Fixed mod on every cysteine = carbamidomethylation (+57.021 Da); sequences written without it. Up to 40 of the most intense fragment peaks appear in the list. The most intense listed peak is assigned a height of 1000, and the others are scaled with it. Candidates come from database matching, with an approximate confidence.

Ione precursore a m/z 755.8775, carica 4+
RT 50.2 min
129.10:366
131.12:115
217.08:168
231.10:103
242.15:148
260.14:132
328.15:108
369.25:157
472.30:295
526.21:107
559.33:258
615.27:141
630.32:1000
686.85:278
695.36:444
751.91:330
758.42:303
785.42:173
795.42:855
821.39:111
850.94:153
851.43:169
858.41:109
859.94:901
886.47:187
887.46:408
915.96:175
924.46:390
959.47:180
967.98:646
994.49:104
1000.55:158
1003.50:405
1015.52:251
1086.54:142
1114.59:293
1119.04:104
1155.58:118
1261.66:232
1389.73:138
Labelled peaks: 630.32 = y(6) | 758.42 = y(7) +K | 887.46 = y(8) +E | 1000.55 = y(9) +L | 1114.59 = y(10) +N | 1261.66 = y(11) +F | 695.36 = y(12)^2+ +Q | 751.91 = y(13)^2+ +L | 795.42 = y(14)^2+ +S | 859.94 = y(15)^2+ +E | 924.46 = y(16)^2+ +E | 967.98 = y(17)^2+ +S | 1003.50 = y(18)^2+ +A | 821.39 = y(22)^3+ | 260.14 = b(2) +MK | 472.30 = b(4) +LV | 559.33 = b(5) +S | 785.42 = b(7) +PE | 886.47 = b(8) +T | 1015.52 = b(9) +E | 1086.54 = b(10) +A | 686.85 = y(12)-NH3^2+ | 850.94 = y(15)-H2O^2+ | 851.43 = y(15)-NH3^2+ | 915.96 = y(16)-NH3^2+ | 959.47 = y(17)-NH3^2+ | 994.49 = y(18)-H2O^2+ | 1155.58 = b(11)-H2O | 217.08 = internal SE | 231.10 = internal ET | 242.15 = internal LQ | 328.15 = internal PET | 615.27 = internal PETEAS
Interpretation: MKLVSPETEASEESLQFNLEKPATGER (99%)
Mods: none | Monoisotopic mass: 3019.4808 Da | Protein match: TP53-binding protein 1 (TP53BP1, Q12888) | Measured neutral mass: 3019.481 Da

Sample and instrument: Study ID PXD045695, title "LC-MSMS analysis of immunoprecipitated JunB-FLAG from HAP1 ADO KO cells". The sample derives from Homo sapiens. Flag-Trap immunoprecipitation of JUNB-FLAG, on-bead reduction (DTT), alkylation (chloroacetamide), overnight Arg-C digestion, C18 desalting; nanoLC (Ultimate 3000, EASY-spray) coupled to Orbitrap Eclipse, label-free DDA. The instrument was Orbitrap Eclipse, and the fragmentation method was HCD.